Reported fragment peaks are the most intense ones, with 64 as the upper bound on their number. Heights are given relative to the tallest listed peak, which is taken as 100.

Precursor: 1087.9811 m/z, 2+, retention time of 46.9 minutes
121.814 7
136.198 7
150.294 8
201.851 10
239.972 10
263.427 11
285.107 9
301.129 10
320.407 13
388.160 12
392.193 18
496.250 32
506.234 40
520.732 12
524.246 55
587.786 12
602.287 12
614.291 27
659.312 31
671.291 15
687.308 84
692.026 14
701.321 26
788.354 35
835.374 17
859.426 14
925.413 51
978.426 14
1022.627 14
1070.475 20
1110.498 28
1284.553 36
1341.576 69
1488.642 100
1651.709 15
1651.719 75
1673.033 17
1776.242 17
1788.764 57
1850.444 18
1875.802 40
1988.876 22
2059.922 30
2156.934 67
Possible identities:
#1 DALSHYFGSSGQHSSYFER [very strong, 99%]
Modifications: none | Molecular formula: C96H131N27O32 | Theoretical neutral mass: 2173.9453 Da | Explained intensity: 67% | Protein: Signal transduction protein TRAP (traP, Q7A2Q4)
Interpreted peaks: 301.13 (internal HY) | 388.16 (internal SHY) | 496.25 (a5) | 506.23 (b5-H2O) | 524.25 (b5) | 614.29 (y4) | 659.31 (a6) | 671.29 (y12²⁺) | 687.31 (b6) | 701.32 (y5) | 788.35 (y6) | 925.41 (y7) | 978.43 (b9) | 1110.50 (y9) | 1284.55 (y11) | 1341.58 (y12) | 1488.64 (y13) | 1651.71 (y14) | 1788.76 (y15) | 1875.80 (y16) | 1988.88 (y17) | 2059.92 (y18)

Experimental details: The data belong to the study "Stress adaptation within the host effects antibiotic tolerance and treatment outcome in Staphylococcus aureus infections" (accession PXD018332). The sample was obtained from Staphylococcus aureus. The sample: extract: insoluble protein fraction, trypsin digest. Proteins were subjected to digestion with trypsin. Note that the instrument was Q Exactive.